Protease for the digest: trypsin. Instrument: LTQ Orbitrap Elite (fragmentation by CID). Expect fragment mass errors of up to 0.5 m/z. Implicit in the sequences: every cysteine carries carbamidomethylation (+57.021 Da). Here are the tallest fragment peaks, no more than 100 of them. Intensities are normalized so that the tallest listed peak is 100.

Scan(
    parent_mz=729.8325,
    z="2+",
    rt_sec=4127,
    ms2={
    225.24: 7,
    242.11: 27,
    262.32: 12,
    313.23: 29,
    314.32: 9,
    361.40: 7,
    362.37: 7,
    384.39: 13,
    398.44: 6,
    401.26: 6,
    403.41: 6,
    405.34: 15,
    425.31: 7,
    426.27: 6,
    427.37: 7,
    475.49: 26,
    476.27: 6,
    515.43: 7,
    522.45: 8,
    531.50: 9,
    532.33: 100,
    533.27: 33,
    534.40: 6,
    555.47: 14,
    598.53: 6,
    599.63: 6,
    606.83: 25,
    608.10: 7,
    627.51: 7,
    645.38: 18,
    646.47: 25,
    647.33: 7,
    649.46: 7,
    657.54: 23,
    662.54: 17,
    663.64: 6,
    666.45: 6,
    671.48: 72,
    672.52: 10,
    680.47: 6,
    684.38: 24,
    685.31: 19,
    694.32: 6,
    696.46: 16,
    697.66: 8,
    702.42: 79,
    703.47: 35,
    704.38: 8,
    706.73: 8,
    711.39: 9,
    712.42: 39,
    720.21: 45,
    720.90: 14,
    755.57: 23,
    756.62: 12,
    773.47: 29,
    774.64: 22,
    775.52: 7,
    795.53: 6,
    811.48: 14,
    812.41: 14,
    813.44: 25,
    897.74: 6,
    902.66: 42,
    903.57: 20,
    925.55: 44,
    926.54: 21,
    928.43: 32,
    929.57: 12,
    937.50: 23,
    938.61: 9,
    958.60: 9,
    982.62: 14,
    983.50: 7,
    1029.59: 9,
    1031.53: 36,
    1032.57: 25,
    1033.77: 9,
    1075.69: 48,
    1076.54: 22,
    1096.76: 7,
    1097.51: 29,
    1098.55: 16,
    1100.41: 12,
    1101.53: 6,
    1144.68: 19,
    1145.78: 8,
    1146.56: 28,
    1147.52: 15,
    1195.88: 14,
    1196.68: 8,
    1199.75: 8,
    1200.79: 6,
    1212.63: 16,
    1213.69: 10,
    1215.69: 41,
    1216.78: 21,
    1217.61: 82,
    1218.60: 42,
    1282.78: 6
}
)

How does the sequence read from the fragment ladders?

The neutral mass calculated from the precursor m/z 729.8325 and charge 2+ is 1457.650 Da.

y ladder, starting at 19.018 for water plus a proton, read from the C-terminus:
y ion 685.31: +666.29 = a gap (residues unknown)
y ion 813.44: +128.13 = K/Q
y ion 928.43: +114.99 = D
y ion 1075.69: +147.26 = F
y ion 1146.56: +70.87 = A
y ion 1217.61: +71.05 = A
Between the last y ion and the whole peptide (MH+): 241.05 = a gap that may be K/Q + L/I (this step gives no order)

b ladder from the N-terminus, baseline proton = 1.007:
b2 242.11: +241.10 = a gap that may be K/Q + L/I (this step gives no order)
b3 313.23: +71.12 = A
b4 384.39: +71.16 = A
b5 531.50: +147.11 = F
b6 646.47: +114.97 = D
b8 937.50: +291.03 = a gap that may be C(+57.02) + M, or K/Q + Y (this step gives no order)
b9 1097.51: +160.01 = C(+57.02)
b10 1212.63: +115.12 = D
Subtracting water and the last b ion from MH+: 228.02 = a gap that may be D + L/I, or E + V, or M + P, or N + N (this step gives no order)

From b 937.50, y 685.31 and the neutral mass: 163.14 = Y

Combined: (241.10 Da)AAFD(K/Q)YCD(228.02 Da). These steps give only the mass of each gap.

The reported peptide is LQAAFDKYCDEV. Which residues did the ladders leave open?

241.10: LQ, 241.143 by calculation
228.02: EV, 228.111 by calculation
Peptide mass: 1457.650 Da (calculated).

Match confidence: high
Peak assignments:
225.24,b2-NH3
242.11,b2
313.23,b3
384.39,b4
531.50,b5
646.47,b6
647.33,b6 13C
671.48,b11^2
685.31,y5
720.90,p-H2O^2
795.53,y6-H2O
813.44,y6
928.43,y7
929.57,y7 13C
937.50,b8
938.61,b8 13C
1075.69,y8
1076.54,y8 13C
1097.51,b9
1098.55,b9 13C
1146.56,y9
1147.52,y9 13C
1212.63,b10
1213.69,b10 13C
1217.61,y10
1218.60,y10 13C